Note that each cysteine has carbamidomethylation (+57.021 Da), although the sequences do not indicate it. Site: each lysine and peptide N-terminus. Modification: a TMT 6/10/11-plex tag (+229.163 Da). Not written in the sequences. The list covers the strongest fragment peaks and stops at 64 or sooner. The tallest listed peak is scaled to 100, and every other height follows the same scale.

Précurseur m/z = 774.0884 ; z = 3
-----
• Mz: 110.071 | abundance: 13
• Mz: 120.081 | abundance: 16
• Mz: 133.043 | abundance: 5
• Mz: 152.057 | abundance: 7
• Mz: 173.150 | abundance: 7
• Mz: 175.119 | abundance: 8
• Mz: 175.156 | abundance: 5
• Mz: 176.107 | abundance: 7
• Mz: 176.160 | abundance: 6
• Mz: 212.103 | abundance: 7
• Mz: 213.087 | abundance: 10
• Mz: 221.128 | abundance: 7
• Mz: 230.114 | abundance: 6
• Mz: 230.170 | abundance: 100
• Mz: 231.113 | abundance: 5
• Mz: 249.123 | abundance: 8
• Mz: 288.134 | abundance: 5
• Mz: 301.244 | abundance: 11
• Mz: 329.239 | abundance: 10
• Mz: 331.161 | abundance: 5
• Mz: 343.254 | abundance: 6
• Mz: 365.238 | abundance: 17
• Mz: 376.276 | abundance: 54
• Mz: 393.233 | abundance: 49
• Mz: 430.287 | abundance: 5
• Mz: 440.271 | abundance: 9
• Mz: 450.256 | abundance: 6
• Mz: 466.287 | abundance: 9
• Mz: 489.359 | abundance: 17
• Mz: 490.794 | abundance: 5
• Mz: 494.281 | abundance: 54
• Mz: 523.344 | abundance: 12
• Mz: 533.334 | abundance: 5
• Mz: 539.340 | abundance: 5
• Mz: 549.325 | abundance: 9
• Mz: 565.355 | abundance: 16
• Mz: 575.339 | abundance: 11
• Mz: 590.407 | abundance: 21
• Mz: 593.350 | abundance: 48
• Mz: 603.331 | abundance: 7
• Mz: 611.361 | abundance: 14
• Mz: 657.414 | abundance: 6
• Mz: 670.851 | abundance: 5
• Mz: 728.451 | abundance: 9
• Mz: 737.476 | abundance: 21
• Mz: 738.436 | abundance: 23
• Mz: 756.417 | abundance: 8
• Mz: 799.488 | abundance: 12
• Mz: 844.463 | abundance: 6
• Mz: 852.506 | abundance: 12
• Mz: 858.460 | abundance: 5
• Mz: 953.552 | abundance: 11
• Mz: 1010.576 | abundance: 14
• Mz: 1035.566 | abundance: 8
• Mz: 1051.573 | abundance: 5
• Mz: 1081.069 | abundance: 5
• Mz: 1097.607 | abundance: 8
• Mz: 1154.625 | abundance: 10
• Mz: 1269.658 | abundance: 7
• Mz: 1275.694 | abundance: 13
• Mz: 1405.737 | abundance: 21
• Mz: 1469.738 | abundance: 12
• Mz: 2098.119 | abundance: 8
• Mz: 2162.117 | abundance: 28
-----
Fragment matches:
376.276 → y1 +K
523.344 → y2 +F
738.436 → y4 +SQ
440.271 → b3(2+) +KYE
1269.658 → b6 +EM(ox)N
670.851 → b7(2+) +A
1469.738 → b8 +E
1405.737 → b8-64
120.081 → immonium F
230.170 → whole tag
ID: KYEEM(ox)NAEISQFK (confidence 98%)
Formula: C95[13C]12H169N20[15N]3O31S; Error: +1.9 ppm; Intensity explained: 29%; Cleavages seen: 7 of 12; Protein's organism: Homo sapiens; Precursor neutral mass: 2319.243 Da

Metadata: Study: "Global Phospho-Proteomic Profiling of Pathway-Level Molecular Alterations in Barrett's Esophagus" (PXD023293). The sample was taken from Homo sapiens. Sample details: material: esophageal biopsy; multiplexed: Barrett's esophagus, paired adjacent normal and non-Barrett's control biopsies. Digestion was done with trypsin. Instrument = Q Exactive HF-X. Where isotope peaks gave a fragment's charge, it was converted to its singly charged m/z.